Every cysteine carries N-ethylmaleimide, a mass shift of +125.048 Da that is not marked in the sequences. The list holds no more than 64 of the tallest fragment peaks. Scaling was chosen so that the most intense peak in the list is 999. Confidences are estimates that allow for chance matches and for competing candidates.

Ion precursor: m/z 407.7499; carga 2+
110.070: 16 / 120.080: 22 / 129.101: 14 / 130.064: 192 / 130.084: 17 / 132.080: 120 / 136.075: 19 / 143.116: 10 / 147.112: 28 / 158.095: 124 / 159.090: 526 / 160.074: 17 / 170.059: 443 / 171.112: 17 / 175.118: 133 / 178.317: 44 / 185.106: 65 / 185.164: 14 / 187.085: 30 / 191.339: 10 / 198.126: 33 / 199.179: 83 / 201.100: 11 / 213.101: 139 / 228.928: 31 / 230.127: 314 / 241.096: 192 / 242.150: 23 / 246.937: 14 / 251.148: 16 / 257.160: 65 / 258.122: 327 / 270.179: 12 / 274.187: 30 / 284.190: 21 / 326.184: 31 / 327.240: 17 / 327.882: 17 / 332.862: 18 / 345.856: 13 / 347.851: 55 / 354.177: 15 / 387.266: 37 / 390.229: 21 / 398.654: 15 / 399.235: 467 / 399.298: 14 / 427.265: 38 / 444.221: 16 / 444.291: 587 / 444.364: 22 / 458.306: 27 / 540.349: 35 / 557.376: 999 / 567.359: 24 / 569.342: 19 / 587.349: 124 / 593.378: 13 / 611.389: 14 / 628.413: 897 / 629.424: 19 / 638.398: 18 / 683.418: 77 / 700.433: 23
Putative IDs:
  WAIGLVR | likely
  WALGLVR | long shot
I/L variants: identical fragment masses.
Observed mass: 813.485 Da
Peak identities under the best match: 557.376 (y5), 628.413 (y6), 444.291 (y4), 159.090 (imm(W)), 399.235 (p-NH3 2+), 258.122 (b2), 230.127 (a2), 175.118 (y1), 257.160 (y2-NH3), 427.265 (y4-NH3), 387.266 (y3), 540.349 (y5-NH3), 274.187 (y2), 242.150 (internal-AIG), 171.112 (internal-IG), 611.389 (y6-NH3), 270.179 (internal-GLV), 143.116 (internal-IG-CO)

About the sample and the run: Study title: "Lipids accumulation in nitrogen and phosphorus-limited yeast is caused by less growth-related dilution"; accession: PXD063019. Organisms in this study: Yarrowia lipolytica and Rhodotorula toruloides. Experimental condition: strain: IFO0880; material: cells; method: label-free data-dependent acquisition, Orbitrap Fusion Lumos. Proteolysis was carried out with trypsin. The experiment used HCD for fragmentation.